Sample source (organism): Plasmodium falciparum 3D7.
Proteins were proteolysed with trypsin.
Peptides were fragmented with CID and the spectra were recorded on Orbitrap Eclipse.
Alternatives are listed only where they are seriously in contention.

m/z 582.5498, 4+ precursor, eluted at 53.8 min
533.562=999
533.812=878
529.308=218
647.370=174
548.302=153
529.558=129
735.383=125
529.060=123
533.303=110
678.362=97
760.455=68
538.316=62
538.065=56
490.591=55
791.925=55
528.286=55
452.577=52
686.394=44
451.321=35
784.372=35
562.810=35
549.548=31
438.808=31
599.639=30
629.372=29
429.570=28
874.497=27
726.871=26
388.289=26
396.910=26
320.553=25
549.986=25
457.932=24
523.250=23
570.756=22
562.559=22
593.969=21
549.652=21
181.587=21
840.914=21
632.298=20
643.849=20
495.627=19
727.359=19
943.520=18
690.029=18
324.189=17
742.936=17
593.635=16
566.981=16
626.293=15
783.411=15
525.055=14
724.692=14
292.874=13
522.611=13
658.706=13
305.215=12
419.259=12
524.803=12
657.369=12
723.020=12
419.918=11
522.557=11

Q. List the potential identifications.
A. [TMTpro]-NEVINS[Phospho]NDT[Phospho]RLRK[TMTpro] [near certain]

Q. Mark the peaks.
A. 292.874 y4^3, 305.215 whole tag, 419.259 b1, 429.570 y7^3, 438.808 y4^2, 451.321 y1, 523.250 y9^3, 548.302 b2, 593.969 y11^3, 626.293 b12^3, 643.849 y7^2, 647.370 b3, 678.362 y8-H3PO4^2, 735.383 y9-H3PO4^2, 760.455 b4, 784.372 y9^2, 791.925 y10-H3PO4^2, 840.914 y10^2, 874.497 b5, 943.520 b6-H3PO4

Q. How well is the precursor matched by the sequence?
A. Error in ppm: +0.4 (calculated m/z 582.5496).

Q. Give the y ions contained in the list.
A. y1, y4, y7, y9, y10 and y11.